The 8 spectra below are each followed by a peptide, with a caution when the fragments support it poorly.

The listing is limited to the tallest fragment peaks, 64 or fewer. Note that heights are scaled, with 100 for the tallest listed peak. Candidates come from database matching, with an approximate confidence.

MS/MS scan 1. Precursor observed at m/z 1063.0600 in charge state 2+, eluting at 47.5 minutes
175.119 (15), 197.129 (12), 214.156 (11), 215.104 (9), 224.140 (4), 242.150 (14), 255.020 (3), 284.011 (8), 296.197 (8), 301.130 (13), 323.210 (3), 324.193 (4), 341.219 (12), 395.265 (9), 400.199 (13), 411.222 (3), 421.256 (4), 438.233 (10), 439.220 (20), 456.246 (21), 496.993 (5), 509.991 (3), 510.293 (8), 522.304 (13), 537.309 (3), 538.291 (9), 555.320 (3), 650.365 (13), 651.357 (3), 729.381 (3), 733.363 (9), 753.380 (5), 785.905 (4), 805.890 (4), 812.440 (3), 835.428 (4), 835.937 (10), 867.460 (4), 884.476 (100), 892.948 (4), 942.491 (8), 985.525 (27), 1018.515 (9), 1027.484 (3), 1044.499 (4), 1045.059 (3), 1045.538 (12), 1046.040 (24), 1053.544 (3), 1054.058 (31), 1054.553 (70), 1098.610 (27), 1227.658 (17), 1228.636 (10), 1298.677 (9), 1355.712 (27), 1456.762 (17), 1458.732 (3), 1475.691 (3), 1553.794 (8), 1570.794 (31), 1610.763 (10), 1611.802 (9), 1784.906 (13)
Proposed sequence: QLVDVNTGAELTPHQTFVR (prob. 0.99)
Modified residues: none; Elemental formula: C93H149N27O30; Bond coverage: 15 of 18; Taxon: Homo sapiens; Neutral mass: 2124.105 Da; Order taken from the database: Q1-L2, P13-H14, F17-V18
Interpreted peaks:
175.119 15 y1
197.129 12 ?
214.156 11 a2
215.104 9 internal-VD
224.140 4 b2-18
242.150 14 b2
255.020 3 ?
284.011 8 ?
296.197 8 ?
301.130 13 ?
323.210 3 b3-18
324.193 4 b3-17
341.219 12 b3
395.265 9 ?
400.199 13 ?
411.222 3 ?
421.256 4 y3
438.233 10 b4-18
439.220 20 b4-17
456.246 21 b4
496.993 5 ?
509.991 3 ?
510.293 8 ?
522.304 13 y4
537.309 3 b5-18
538.291 9 b5-17
555.320 3 b5
650.365 13 y5
651.357 3 ?
729.381 3 b14-18^2
733.363 9 ?
753.380 5 b7-17
785.905 4 y14^2
805.890 4 ?
812.440 3 ?
835.428 4 ?
835.937 10 ?
867.460 4 y7-17
884.476 100 y7
892.948 4 y16^2
942.491 8 y17^2
985.525 27 y8
1018.515 9 ?
1027.484 3 ?
1044.499 4 ?
1045.059 3 ?
1045.538 12 ?
1046.040 24 ?
1053.544 3 ?
1054.058 31 prec-18^2
1054.553 70 prec-17^2
1098.610 27 y9
1227.658 17 y10
1228.636 10 ?
1298.677 9 y11
1355.712 27 y12
1456.762 17 y13
1458.732 3 b14-17
1475.691 3 ?
1553.794 8 ?
1570.794 31 y14
1610.763 10 ?
1611.802 9 ?
1784.906 13 y16

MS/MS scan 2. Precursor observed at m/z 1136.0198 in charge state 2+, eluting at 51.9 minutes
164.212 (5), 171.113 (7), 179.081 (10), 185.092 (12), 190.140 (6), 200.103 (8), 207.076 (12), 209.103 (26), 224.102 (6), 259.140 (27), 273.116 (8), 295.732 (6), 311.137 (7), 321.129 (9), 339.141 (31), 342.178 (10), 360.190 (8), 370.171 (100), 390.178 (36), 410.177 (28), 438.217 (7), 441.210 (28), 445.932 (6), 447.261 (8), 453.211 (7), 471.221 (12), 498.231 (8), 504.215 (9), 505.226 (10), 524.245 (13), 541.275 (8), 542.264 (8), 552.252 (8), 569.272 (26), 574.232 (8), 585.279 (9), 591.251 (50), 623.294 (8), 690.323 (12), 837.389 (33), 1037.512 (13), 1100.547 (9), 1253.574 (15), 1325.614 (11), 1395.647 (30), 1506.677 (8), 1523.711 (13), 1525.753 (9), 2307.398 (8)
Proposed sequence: (carb)-YTPSGQAGAAASESLFVSNHAY (prob. 0.90)
Modified residues: carbamylation on the N-terminus; Elemental formula: C99H143N27O35; Bond coverage: 10 of 21; Taxon: Homo sapiens; Neutral mass: 2270.025 Da; Order taken from the database: T2-A7, G8-A9, S12-E13, S14-L15, H20-Y22
Interpreted peaks:
164.212 5 ?
171.113 7 ?
179.081 10 a1
185.092 12 ?
190.140 6 ?
200.103 8 internal-AGA
207.076 12 b1
209.103 26 ?
224.102 6 ?
259.140 27 ?
273.116 8 internal-SGQ
295.732 6 ?
311.137 7 ?
321.129 9 internal-SNH-18
339.141 31 internal-SNH
342.178 10 ?
360.190 8 ?
370.171 100 internal-PSGQ
390.178 36 y3
410.177 28 internal-SNHA
438.217 7 ?
441.210 28 internal-PSGQA
445.932 6 ?
447.261 8 internal-SLFV
453.211 7 ?
471.221 12 ?
498.231 8 internal-PSGQAG
504.215 9 y4
505.226 10 ?
524.245 13 ?
541.275 8 ?
542.264 8 ?
552.252 8 ?
569.272 26 ?
574.232 8 y5-17
585.279 9 ?
591.251 50 y5
623.294 8 ?
690.323 12 y6
837.389 33 y7
1037.512 13 y9
1100.547 9 ?
1253.574 15 y11
1325.614 11 ?
1395.647 30 y13
1506.677 8 y15-17
1523.711 13 y15
1525.753 9 ?
2307.398 8 ?

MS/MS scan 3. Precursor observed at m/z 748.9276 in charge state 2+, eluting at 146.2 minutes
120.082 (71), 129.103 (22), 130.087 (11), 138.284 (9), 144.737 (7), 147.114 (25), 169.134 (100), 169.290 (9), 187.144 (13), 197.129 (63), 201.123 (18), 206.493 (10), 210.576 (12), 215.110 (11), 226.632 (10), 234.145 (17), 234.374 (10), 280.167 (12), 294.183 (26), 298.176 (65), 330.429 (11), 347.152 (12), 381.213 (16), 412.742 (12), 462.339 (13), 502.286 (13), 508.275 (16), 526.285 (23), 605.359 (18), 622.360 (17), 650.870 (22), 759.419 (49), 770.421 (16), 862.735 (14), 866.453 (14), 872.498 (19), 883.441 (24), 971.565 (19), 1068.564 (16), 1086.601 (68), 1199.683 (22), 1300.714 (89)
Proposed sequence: PVTLDVLHQIFSK (prob. 0.99)
Modified residues: none; Elemental formula: C70H113N17O19; Bond coverage: 11 of 12; Neutral mass: 1495.841 Da; Order taken from the database: P1-V2
Interpreted peaks:
120.082 71 imm(F)
129.103 22 y1-18
130.087 11 y1-17
138.284 9 ?
144.737 7 ?
147.114 25 y1
169.134 100 a2
169.290 9 ?
187.144 13 ?
197.129 63 b2
201.123 18 internal-VT
206.493 10 ?
210.576 12 ?
215.110 11 ?
226.632 10 ?
234.145 17 y2
234.374 10 ?
280.167 12 b3-18
294.183 26 ?
298.176 65 b3
330.429 11 ?
347.152 12 ?
381.213 16 y3
412.742 12 ?
462.339 13 ?
502.286 13 b9^2
508.275 16 b5-18
526.285 23 b5
605.359 18 ?
622.360 17 y5
650.870 22 y11^2
759.419 49 y6
770.421 16 ?
862.735 14 ?
866.453 14 ?
872.498 19 y7
883.441 24 ?
971.565 19 y8
1068.564 16 y9-18
1086.601 68 y9
1199.683 22 y10
1300.714 89 y11

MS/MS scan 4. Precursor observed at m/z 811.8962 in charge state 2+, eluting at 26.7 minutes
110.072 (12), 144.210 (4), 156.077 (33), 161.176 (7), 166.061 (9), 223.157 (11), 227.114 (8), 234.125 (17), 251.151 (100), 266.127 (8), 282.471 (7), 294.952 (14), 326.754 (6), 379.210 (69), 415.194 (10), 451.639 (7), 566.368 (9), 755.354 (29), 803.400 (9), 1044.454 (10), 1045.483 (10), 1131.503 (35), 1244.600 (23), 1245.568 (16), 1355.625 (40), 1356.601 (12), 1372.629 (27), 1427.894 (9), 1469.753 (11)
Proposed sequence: LHQLSGSDQLESTAH (prob. 0.99)
Modified residues: none; Elemental formula: C67H107N21O26; Bond coverage: 8 of 14; Taxon: Homo sapiens; Neutral mass: 1621.778 Da; Order taken from the database: G6-E11, S12-T13
Interpreted peaks:
110.072 12 imm(H)
144.210 4 ?
156.077 33 y1
161.176 7 ?
166.061 9 ?
223.157 11 a2
227.114 8 y2
234.125 17 ?
251.151 100 b2
266.127 8 internal-HQ
282.471 7 ?
294.952 14 ?
326.754 6 ?
379.210 69 b3
415.194 10 y4
451.639 7 ?
566.368 9 ?
755.354 29 y14^2
803.400 9 ?
1044.454 10 y10
1045.483 10 ?
1131.503 35 y11
1244.600 23 y12
1245.568 16 ?
1355.625 40 y13-17
1356.601 12 ?
1372.629 27 y13
1427.894 9 ?
1469.753 11 ?

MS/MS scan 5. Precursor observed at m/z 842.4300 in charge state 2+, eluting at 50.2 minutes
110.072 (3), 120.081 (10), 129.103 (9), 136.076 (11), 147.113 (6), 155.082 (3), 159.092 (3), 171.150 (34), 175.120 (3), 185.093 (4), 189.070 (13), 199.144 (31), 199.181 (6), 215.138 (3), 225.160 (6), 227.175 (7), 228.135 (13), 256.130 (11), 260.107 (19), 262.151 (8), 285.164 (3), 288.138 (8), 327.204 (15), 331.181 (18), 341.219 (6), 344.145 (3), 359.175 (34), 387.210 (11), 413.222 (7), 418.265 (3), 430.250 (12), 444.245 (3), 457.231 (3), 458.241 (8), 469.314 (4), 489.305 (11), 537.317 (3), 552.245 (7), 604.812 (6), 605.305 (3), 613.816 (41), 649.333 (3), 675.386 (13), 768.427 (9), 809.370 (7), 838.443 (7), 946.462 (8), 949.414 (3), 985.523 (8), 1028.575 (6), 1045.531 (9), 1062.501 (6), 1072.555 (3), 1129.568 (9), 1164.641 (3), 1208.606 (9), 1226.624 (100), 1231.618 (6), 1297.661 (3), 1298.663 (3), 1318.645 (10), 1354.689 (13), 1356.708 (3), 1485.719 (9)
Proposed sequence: VVMGAPGSFYWAGTIK (prob. 0.99)
Modified residues: none; Elemental formula: C80H118N18O20S; Bond coverage: 12 of 15; Taxon: Homo sapiens; Neutral mass: 1682.845 Da; Order taken from the database: G13-I15
Interpreted peaks:
110.072 3 ?
120.081 10 imm(F)
129.103 9 y1-18
136.076 11 imm(Y)
147.113 6 y1
155.082 3 internal-PG
159.092 3 imm(W)
171.150 34 a2
175.120 3 ?
185.093 4 ?
189.070 13 internal-MG
199.144 31 b2
199.181 6 ?
215.138 3 internal-TI
225.160 6 ?
227.175 7 ?
228.135 13 ?
256.130 11 ?
260.107 19 internal-MGA
262.151 8 ?
285.164 3 ?
288.138 8 internal-VMG
327.204 15 ?
331.181 18 ?
341.219 6 ?
344.145 3 ?
359.175 34 internal-VMGA
387.210 11 b4
413.222 7 ?
418.265 3 y4
430.250 12 a5
444.245 3 ?
457.231 3 ?
458.241 8 b5
469.314 4 ?
489.305 11 y5
537.317 3 ?
552.245 7 internal-PGSFY
604.812 6 y11-18^2
605.305 3 y11-17^2
613.816 41 y11^2
649.333 3 y12^2
675.386 13 y6
768.427 9 ?
809.370 7 ?
838.443 7 y7
946.462 8 ?
949.414 3 ?
985.523 8 y8
1028.575 6 ?
1045.531 9 ?
1062.501 6 ?
1072.555 3 y9
1129.568 9 y10
1164.641 3 ?
1208.606 9 y11-18
1226.624 100 y11
1231.618 6 ?
1297.661 3 y12
1298.663 3 y12 M+1
1318.645 10 ?
1354.689 13 y13
1356.708 3 ?
1485.719 9 y14

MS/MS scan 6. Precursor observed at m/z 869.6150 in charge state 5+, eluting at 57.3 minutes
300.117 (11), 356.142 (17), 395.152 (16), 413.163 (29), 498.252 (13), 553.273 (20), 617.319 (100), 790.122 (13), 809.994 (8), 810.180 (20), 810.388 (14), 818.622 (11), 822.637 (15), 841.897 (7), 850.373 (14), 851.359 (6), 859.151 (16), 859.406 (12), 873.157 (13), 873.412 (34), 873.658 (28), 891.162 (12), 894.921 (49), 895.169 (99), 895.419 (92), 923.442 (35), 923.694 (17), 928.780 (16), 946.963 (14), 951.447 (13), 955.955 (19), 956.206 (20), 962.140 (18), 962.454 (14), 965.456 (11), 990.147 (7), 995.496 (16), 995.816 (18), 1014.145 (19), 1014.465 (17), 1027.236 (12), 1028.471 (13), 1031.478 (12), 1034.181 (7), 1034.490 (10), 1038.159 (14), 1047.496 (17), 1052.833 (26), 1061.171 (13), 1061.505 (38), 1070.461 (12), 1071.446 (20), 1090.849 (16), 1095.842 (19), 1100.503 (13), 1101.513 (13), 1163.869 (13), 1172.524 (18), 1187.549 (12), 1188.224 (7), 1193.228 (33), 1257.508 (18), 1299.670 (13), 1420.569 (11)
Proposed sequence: LEGPEEISGFEGDTVSLQC(cam)TYREELRDHRKYWC(cam)RK (prob. 0.60); alternatively none of these (prob. 0.40)
Neutral mass: 4343.039 Da
Interpreted peaks:
300.117 11 ?
356.142 17 ?
395.152 16 ?
413.163 29 ?
498.252 13 ?
553.273 20 ?
617.319 100 y8^2
790.122 13 ?
809.994 8 ?
810.180 20 ?
810.388 14 ?
818.622 11 ?
822.637 15 ?
841.897 7 ?
850.373 14 ?
851.359 6 ?
859.151 16 ?
859.406 12 ?
873.157 13 ?
873.412 34 ?
873.658 28 ?
891.162 12 ?
894.921 49 ?
895.169 99 ?
895.419 92 ?
923.442 35 y6-17
923.694 17 ?
928.780 16 y20^3
946.963 14 ?
951.447 13 ?
955.955 19 ?
956.206 20 ?
962.140 18 ?
962.454 14 ?
965.456 11 ?
990.147 7 ?
995.496 16 y22^3
995.816 18 ?
1014.145 19 ?
1014.465 17 ?
1027.236 12 ?
1028.471 13 ?
1031.478 12 ?
1034.181 7 ?
1034.490 10 ?
1038.159 14 ?
1047.496 17 ?
1052.833 26 y24^3
1061.171 13 ?
1061.505 38 ?
1070.461 12 ?
1071.446 20 ?
1090.849 16 ?
1095.842 19 y25^3
1100.503 13 ?
1101.513 13 ?
1163.869 13 y27^3
1172.524 18 ?
1187.549 12 ?
1188.224 7 ?
1193.228 33 ?
1257.508 18 ?
1299.670 13 ?
1420.569 11 ?

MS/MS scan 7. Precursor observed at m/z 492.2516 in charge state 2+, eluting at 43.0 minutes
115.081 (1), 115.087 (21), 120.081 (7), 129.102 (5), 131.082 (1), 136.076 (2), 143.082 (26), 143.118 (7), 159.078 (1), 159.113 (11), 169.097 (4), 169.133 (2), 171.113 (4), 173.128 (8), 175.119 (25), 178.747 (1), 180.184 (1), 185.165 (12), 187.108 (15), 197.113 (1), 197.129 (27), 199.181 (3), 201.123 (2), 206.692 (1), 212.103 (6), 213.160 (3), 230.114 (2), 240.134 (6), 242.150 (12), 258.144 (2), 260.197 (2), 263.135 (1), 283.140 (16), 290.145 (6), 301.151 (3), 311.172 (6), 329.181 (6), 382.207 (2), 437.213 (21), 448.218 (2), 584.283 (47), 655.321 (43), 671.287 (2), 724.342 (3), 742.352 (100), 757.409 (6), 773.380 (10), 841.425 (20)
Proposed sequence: AAVSAFFDR (prob. 0.99)
Modified residues: none; Elemental formula: C45H66N12O13; Bond coverage: 7 of 8; Taxon: Homo sapiens; Neutral mass: 982.489 Da; Order taken from the database: none
Interpreted peaks:
115.081 1 ?
115.087 21 a2
120.081 7 imm(F)
129.102 5 ?
131.082 1 internal-SA-28
136.076 2 ?
143.082 26 b2
143.118 7 internal-AV-28
159.078 1 internal-SA
159.113 11 internal-VS-28
169.097 4 internal-VS-18
169.133 2 ?
171.113 4 internal-AV
173.128 8 ?
175.119 25 y1
178.747 1 ?
180.184 1 ?
185.165 12 ?
187.108 15 internal-VS
197.113 1 ?
197.129 27 ?
199.181 3 ?
201.123 2 ?
206.692 1 ?
212.103 6 ?
213.160 3 ?
230.114 2 ?
240.134 6 internal-AVS-18
242.150 12 b3
258.144 2 internal-AVS
260.197 2 ?
263.135 1 ?
283.140 16 ?
290.145 6 y2
301.151 3 ?
311.172 6 b4-18
329.181 6 b4
382.207 2 b5-18
437.213 21 y3
448.218 2 y8-17^2
584.283 47 y4
655.321 43 y5
671.287 2 ?
724.342 3 y6-18
742.352 100 y6
757.409 6 ?
773.380 10 ?
841.425 20 y7

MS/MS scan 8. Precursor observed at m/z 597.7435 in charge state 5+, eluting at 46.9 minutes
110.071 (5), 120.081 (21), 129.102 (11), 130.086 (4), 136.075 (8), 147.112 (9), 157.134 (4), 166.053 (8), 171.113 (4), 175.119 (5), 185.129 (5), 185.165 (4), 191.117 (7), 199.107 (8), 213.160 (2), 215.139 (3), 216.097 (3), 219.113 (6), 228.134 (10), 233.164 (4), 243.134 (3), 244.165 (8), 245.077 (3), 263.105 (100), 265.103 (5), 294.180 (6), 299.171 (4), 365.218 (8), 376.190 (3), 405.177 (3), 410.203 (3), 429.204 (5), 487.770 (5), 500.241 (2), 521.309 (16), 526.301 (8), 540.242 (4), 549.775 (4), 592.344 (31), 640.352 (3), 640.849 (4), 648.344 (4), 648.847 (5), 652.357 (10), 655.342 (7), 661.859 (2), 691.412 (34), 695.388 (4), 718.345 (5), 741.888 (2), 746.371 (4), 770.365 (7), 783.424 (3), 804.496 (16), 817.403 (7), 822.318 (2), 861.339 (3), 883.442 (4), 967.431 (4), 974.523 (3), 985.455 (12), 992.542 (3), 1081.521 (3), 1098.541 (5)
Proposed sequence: (carb)-LQLKMIGIKKVQGGALEDSQLVAGVAFK (prob. 0.90)
Modified residues: carbamylation on the N-terminus; Elemental formula: C134H230N36O38S; Bond coverage: 7 of 27; Taxon: Homo sapiens; Neutral mass: 2983.681 Da; Order taken from the database: L1-Q20, G24-V25
Interpreted peaks:
110.071 5 ?
120.081 21 imm(F)
129.102 11 a1
130.086 4 y1-17
136.075 8 ?
147.112 9 y1
157.134 4 ?
166.053 8 ?
171.113 4 ?
175.119 5 ?
185.129 5 ?
185.165 4 ?
191.117 7 ?
199.107 8 ?
213.160 2 ?
215.139 3 ?
216.097 3 ?
219.113 6 ?
228.134 10 internal-VAG
233.164 4 ?
243.134 3 ?
244.165 8 ?
245.077 3 ?
263.105 100 ?
265.103 5 ?
294.180 6 y2
299.171 4 internal-GGAL
365.218 8 y3
376.190 3 ?
405.177 3 ?
410.203 3 ?
429.204 5 ?
487.770 5 ?
500.241 2 ?
521.309 16 y5
526.301 8 ?
540.242 4 ?
549.775 4 ?
592.344 31 y6
640.352 3 b5-17
640.849 4 ?
648.344 4 ?
648.847 5 ?
652.357 10 ?
655.342 7 ?
661.859 2 ?
691.412 34 y7
695.388 4 ?
718.345 5 ?
741.888 2 ?
746.371 4 ?
770.365 7 ?
783.424 3 ?
804.496 16 y8
817.403 7 ?
822.318 2 ?
861.339 3 ?
883.442 4 ?
967.431 4 ?
974.523 3 ?
985.455 12 ?
992.542 3 ?
1081.521 3 ?
1098.541 5 ?

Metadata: The biological material was derived from Homo sapiens. Fragmentation mode: HCD.